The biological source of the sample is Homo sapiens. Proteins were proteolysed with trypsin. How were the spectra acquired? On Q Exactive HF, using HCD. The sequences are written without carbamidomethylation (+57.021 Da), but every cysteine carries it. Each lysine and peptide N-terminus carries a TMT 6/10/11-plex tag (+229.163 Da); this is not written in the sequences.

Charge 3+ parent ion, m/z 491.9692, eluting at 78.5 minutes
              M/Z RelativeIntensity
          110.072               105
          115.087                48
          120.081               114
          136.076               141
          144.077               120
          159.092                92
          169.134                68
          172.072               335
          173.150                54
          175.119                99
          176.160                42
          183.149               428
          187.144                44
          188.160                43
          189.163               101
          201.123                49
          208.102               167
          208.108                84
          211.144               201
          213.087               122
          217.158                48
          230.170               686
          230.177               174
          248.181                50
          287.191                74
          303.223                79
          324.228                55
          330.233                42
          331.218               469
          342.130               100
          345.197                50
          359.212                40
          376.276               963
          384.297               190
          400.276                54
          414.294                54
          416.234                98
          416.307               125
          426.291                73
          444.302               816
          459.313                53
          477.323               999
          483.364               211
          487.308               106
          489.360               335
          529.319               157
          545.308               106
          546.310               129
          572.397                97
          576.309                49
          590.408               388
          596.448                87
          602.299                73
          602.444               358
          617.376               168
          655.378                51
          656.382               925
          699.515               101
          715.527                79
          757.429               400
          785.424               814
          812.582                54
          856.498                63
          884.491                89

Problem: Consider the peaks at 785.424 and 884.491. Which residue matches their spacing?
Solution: Delta = 99.067; match: valine (V) (residue mass 99.068).

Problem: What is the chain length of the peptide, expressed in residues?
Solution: Number of residues: 9.

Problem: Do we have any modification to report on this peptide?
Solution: No modifications to list.

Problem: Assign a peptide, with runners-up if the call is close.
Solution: TLPDEVLTK (confidence 0.99)

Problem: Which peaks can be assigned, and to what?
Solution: y2 (477.323), y1 (376.276), b4 (656.382), b2 (444.302), b5 (785.424), whole tag (230.170), b1 (331.218), internal LP-CO (183.149), a5 (757.429), y3 (590.408), internal LP (211.144), a2 (416.307), internal PD (213.087), internal PDE (342.130), y3-H2O (572.397), b6 (884.491), a1 (303.223), y3-NH3(2+) (287.191), b2-H2O (426.291), a6 (856.498), y2-H2O (459.313)

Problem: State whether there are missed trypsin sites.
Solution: The peptide contains none.

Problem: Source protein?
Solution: Apoptosis inhibitor 5 (API5, Q9BZZ5), residues 161 to 169.